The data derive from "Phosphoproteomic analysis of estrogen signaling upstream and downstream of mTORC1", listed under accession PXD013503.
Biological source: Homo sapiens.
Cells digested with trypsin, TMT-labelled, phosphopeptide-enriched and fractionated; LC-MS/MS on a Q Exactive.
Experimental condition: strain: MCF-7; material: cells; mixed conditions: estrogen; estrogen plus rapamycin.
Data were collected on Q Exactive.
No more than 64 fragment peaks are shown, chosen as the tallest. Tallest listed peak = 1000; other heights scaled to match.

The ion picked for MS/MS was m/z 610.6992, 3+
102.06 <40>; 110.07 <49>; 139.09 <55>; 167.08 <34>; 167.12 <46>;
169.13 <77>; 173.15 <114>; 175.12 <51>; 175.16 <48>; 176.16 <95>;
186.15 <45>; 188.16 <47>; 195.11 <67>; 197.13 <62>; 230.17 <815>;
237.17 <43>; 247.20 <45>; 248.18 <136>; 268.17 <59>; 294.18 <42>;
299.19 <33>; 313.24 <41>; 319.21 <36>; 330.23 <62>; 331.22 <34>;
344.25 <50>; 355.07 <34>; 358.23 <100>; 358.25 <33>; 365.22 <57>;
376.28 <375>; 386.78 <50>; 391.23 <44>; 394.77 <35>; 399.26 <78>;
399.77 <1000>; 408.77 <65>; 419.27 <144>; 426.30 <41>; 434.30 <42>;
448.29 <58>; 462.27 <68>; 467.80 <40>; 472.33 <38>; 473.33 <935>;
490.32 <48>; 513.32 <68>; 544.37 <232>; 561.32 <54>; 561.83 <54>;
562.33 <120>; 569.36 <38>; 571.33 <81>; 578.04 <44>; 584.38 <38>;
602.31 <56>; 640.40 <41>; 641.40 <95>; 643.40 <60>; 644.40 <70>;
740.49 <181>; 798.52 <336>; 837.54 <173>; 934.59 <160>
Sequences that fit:
#1 (tmt)-QK(tmt)T(ph)PPPVAPK(tmt) (99%)
Formula: C73[13C]12H144N16[15N]3O22P | Calculated mass: 1829.0785 Da | Explained intensity: 71% | Backbone bonds with an ion: 8 of 9
Assignments:
167.12 → internal PP-CO
169.13 → internal PV-CO
195.11 → internal PP
197.13 → internal PV
230.17 → whole tag
237.17 → y2^2
268.17 → internal PVA
294.18 → internal PPV
330.23 → a1
358.23 → b1
358.25 → b2^2
365.22 → internal PPVA
376.28 → y1
391.23 → internal PPPV
399.77 → b3-H3PO4^2
419.27 → y6^2
448.29 → b4-H3PO4^2
462.27 → internal PPPVA
467.80 → y7^2
473.33 → y2
544.37 → y3
578.04 → p-H3PO4^3
740.49 → y5
798.52 → b3-H3PO4
837.54 → y6
934.59 → y7